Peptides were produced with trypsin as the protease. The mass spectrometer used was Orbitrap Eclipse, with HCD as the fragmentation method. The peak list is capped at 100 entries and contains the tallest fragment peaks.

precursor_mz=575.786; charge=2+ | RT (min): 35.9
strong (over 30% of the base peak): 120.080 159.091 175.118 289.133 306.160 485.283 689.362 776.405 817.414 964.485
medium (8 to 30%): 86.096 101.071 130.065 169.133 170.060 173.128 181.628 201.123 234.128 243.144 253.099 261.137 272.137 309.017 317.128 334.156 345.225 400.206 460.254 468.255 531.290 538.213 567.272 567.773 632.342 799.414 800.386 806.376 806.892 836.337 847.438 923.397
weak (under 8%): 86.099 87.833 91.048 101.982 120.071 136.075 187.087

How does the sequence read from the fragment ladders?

Precursor: m/z 575.786; charge: 2+; neutral mass: 1149.557 Da.

y ions read from the C-terminal end; the starting point is water plus a proton (19.018):
y1 175.118: +156.100 = R
y3 345.225: +170.107 = a gap consistent with A + V, or G + L/I
y4 460.254: +115.029 = D
y5 531.290: +71.036 = A
y6 632.342: +101.052 = T
y7 689.362: +57.020 = G
y8 817.414: +128.052 = Q
y9 964.485: +147.071 = F
MH+ minus the last y ion: 186.08 = W

The steps fix WFQGTAD<gap 170.107>R, where a mass stands for residues that they leave open.

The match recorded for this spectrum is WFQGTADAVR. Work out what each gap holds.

170.107: AV, 170.106 by calculation
Calculated mass 1149.557 Da; observed 1149.557 Da.

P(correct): 99%
Peak annotations:
101.07	imm(Q)
120.08	imm(F)
159.09	imm(W)
175.12	y(1)+
306.16	a(2)+
334.16	b(2)+
345.23	y(3)+
400.21	y(8)-H2O++
460.25	y(4)+
531.29	y(5)+
567.27	precursor-NH3++
632.34	y(6)+
689.36	y(7)+
799.41	y(8)-H2O+
800.39	y(8)-NH3+
817.41	y(8)+
964.49	y(9)+